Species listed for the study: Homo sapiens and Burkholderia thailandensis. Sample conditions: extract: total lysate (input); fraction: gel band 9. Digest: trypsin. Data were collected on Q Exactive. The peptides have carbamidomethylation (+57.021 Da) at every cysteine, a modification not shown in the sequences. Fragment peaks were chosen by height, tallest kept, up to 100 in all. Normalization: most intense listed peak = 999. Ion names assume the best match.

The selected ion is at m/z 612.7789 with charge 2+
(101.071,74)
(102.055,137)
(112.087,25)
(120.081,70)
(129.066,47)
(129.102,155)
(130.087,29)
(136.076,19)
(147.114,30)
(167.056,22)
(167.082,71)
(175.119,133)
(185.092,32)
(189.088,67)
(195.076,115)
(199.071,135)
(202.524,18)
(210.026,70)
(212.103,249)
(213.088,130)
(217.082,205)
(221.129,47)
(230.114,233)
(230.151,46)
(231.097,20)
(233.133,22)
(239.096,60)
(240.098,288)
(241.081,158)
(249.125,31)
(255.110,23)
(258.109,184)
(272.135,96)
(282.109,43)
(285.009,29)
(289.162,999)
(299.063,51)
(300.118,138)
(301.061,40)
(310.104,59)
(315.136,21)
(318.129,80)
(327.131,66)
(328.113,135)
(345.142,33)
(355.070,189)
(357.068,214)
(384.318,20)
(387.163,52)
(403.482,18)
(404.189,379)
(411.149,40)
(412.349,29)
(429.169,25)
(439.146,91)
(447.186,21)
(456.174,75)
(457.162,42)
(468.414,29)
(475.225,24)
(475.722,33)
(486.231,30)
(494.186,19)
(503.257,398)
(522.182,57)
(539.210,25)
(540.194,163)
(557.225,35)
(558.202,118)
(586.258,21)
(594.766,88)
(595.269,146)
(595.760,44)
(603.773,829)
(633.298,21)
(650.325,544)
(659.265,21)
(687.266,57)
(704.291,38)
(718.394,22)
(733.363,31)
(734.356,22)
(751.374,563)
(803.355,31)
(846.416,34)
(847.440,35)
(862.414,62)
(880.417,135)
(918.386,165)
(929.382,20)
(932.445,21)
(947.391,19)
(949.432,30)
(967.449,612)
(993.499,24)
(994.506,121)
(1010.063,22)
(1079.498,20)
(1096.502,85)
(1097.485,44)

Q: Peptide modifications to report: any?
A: No, nothing to report.

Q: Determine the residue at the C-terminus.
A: R, that is, arginine.

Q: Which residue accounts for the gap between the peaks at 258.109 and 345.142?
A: The spacing comes out at 87.033. That corresponds to serine (S), residue mass 87.032.

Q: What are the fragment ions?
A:
mz,ion
289.162,y2
603.773,precursor-H2O++
967.449,y8
751.374,y6
650.325,y5
503.257,y4
404.189,y3
240.098,b2-H2O
230.114,a2
217.082,internal ES
258.109,b2
918.386,b8-H2O
241.081,b2-NH3
300.118,internal SET-H2O
102.055,imm(E)
880.417,y7
328.113,b3-NH3
199.071,internal ES-H2O
175.119,y1
213.088,internal ET-H2O
558.202,b5-NH3
272.135,y2-NH3
318.129,internal SET
456.174,b4-H2O
101.071,a1
120.081,imm(F)
189.088,internal ES-CO
327.131,b3-H2O
862.414,y7-H2O
387.163,y3-NH3
221.129,internal TF-CO
457.162,b4-NH3
704.291,b6-H2O
557.225,b5-H2O
345.142,b3
803.355,b7-H2O
249.125,internal TF
733.363,y6-H2O
486.231,y4-NH3
949.432,y8-H2O
112.087,imm(R-NH3)
475.225,y8-H2O++
633.298,y5-NH3
231.097,internal ET

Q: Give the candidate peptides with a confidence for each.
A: QESETFVDNR
Reliability: confident, 99%

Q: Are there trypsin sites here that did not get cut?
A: No missed cleavages.